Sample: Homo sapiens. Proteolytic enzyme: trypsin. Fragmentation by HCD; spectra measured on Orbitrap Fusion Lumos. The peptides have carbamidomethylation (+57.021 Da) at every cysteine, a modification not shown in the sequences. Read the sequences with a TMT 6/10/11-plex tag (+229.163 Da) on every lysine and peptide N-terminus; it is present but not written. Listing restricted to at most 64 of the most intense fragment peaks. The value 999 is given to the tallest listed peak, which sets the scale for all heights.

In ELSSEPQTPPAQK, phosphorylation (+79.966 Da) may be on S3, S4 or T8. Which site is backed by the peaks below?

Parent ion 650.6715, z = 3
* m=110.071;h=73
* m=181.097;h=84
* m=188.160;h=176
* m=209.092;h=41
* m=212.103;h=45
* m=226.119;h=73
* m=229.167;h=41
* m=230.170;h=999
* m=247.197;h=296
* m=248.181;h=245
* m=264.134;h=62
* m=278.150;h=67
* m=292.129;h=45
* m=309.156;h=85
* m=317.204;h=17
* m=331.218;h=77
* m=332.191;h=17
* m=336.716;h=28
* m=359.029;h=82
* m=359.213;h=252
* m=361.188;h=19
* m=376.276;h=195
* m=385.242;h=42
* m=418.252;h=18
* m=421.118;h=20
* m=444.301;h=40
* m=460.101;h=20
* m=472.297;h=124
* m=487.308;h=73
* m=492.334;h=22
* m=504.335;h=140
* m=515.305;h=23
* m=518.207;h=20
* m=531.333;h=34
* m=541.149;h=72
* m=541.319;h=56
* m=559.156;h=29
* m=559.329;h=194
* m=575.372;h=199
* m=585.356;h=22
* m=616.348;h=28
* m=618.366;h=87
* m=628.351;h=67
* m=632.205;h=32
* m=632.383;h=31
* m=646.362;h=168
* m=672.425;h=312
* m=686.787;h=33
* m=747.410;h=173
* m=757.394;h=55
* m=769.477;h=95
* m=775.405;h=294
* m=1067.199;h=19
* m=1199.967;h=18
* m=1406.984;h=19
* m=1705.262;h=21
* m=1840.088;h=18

T8 accounts for b4 at 646.362 and b5 at 775.405, which S4 cannot do. T8, not S3, is consistent with b3 at 559.329, b4 at 646.362 and b5 at 775.405. T8 carries the modification: ELSSEPQT[+79.9663]PPAQK.

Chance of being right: 0.99
Peak annotations:
226.119,PQ internal
230.170,intact tag
331.218,a1
336.716,y4²⁺
359.213,b1
376.276,y1
385.242,y5²⁺
444.301,a2
472.297,b2
487.308,y2-NH3
504.335,y2
531.333,a3
541.319,b3-H2O
559.329,b3
575.372,y3
618.366,a4
628.351,b4-H2O
646.362,b4
672.425,y4
747.410,y12-H3PO4²⁺
757.394,b5-H2O
769.477,y5
775.405,b5